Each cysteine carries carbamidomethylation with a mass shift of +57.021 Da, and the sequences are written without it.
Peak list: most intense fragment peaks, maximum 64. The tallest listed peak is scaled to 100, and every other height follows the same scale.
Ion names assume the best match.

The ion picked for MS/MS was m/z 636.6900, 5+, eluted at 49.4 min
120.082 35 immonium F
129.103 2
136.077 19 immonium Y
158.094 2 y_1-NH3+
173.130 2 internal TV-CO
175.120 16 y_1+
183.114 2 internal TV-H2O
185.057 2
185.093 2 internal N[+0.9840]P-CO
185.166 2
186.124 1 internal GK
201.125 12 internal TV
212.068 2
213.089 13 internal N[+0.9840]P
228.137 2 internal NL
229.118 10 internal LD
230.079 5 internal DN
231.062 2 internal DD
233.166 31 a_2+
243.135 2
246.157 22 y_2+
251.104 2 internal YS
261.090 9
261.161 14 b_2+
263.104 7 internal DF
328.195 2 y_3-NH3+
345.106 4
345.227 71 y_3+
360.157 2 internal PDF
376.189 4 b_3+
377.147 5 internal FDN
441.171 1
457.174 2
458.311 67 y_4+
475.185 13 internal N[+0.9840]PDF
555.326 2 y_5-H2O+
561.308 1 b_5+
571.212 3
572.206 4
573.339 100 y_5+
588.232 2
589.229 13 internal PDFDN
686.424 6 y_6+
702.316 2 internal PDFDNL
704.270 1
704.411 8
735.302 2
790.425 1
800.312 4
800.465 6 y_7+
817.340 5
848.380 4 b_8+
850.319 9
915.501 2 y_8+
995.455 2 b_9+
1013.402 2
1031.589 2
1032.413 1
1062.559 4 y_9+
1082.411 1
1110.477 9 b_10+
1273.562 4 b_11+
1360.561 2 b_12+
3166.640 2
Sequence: FLDGKDGDFDYSTVDDN[+0.9840]PDFDNLDIVAR
Conf.: 65%
Competing matches: FLDGKDGDFDYSTVDDNPDFDNLDIVAR via the M+1 peak (confidence 35%)
The extra dalton could be deamidation or an isotope peak.
Protein: Coiled-coil domain-containing protein 97 (CCDC97, Q96F63); Residues: 293-320; Neutral mass: 3178.414 Da

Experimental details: Organism: Homo sapiens. enzyme=trypsin. Fragmentation technique: HCD.